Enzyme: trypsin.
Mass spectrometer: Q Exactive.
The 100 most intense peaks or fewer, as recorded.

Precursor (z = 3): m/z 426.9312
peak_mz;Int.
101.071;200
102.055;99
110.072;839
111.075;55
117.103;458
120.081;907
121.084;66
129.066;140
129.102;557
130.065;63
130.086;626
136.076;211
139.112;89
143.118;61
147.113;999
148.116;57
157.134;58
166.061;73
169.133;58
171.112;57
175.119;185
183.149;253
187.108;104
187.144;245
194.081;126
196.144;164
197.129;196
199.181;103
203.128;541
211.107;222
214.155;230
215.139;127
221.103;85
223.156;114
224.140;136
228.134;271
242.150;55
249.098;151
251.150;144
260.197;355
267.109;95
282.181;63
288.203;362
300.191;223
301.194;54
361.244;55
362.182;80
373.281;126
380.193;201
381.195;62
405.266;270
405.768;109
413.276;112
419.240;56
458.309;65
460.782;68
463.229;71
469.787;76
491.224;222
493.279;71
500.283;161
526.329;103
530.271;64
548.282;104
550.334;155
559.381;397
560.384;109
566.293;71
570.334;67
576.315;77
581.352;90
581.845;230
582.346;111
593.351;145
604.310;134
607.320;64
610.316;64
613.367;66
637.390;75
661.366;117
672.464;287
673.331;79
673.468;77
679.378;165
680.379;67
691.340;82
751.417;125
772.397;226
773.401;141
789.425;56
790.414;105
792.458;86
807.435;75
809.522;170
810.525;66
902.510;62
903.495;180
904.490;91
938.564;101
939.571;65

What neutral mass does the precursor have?
Multiplying (m/z − 1.00728) by 3 gives a neutral mass of 1277.772 Da.

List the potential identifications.
VQIEHISVLIK
ID confidence: almost certain, 99%

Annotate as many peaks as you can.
{"101.07": "Q immonium", "102.06": "E immonium", "110.07": "H immonium", "111.08": "H immonium+i", "129.10": "y1-H2O", "130.09": "y1-NH3", "147.11": "y1", "148.12": "y1+i", "187.14": "y3^2", "211.11": "b2-NH3", "228.13": "b2", "260.20": "y2", "282.18": "int ISV-H2O", "300.19": "int ISV", "301.19": "int ISV+i", "362.18": "int IEH-H2O", "373.28": "y3", "380.19": "int IEH", "381.20": "int IEH+i", "405.27": "y7^2", "405.77": "y7^2+i", "413.28": "int ISVL", "460.78": "y8-H2O^2", "469.79": "y8^2", "493.28": "int IEHI", "526.33": "y9^2", "559.38": "y5", "560.38": "y5+i", "581.35": "y10-H2O^2", "581.85": "y10-NH3^2", "582.35": "y10-NH3^2+i", "607.32": "b5", "672.46": "y6", "673.47": "y6+i", "789.43": "b7-H2O", "790.41": "b7-NH3", "807.44": "b7", "809.52": "y7", "810.53": "y7+i", "938.56": "y8", "939.57": "y8+i"}

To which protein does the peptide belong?
26S proteasome non-ATPase regulatory subunit 11 (PSMD11, E6ZI09), residues 345 to 355 (shared; other genes: 1).

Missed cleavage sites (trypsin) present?
None.